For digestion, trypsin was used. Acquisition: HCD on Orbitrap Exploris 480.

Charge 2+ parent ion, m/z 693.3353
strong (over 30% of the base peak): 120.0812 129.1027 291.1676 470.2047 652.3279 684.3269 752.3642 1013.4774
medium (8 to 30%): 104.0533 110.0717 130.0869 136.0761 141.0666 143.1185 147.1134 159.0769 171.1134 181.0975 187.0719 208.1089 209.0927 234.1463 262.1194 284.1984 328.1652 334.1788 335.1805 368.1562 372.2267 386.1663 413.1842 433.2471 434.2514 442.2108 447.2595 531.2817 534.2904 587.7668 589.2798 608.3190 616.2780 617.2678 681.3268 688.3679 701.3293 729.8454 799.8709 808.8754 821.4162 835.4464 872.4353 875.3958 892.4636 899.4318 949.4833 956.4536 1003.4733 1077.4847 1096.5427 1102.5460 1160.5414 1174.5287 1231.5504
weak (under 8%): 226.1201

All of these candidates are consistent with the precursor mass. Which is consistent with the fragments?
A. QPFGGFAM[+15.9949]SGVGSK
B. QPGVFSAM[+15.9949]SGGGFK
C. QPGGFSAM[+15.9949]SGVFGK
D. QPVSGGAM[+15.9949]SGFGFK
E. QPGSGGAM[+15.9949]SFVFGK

Select A (QPFGGFAM[+15.9949]SGVGSK). The matched b and y ions number 12 for A, 3 for B, 4 for C, 3 for D and 3 for E.

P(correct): 99%
Peaks accounted for: 147.1134 is y1 | 234.1463 is y2 | 291.1676 is y3 | 447.2595 is y5 | 534.2904 is y6 | 681.3268 is y7 | 752.3642 is y8 | 899.4318 is y9 | 956.4536 is y10 | 1013.4774 is y11 | 1160.5414 is y12 | 226.1201 is b2 | 129.1027 is y1-H2O | 130.0869 is y1-NH3 | 372.2267 is y4-H2O | 688.3679 is y8-CH4SO | 949.4833 is y11-CH4SO | 1096.5427 is y12-CH4SO | 208.1089 is b2-H2O | 209.0927 is b2-NH3 | 413.1842 is b4-NH3 | 470.2047 is b5-NH3 | 1077.4847 is b11-H2O | 684.3269 is precursor-H2O^2 | 262.1194 is int. FGG | 104.0533 is Imm-M | 120.0812 is Imm-F